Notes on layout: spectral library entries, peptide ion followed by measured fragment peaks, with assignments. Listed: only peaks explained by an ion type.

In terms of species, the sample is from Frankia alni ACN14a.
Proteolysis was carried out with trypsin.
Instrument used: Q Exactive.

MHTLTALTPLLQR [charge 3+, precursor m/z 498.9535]
[
110.07   134 [Imm-H],
175.12   361 [y1],
269.11   203 [b2],
303.18   75 [y2],
313.70   413 [y5(2+)],
370.16   100 [b3],
416.26   331 [y3],
529.35   277 [y4],
566.28   61 [b5-18],
626.40   999 [y5],
637.31   199 [b6-18],
655.32   213 [b6],
727.44   110 [y6],
750.40   69 [b7-18],
768.40   118 [b7]
]
Est. probability: 0.99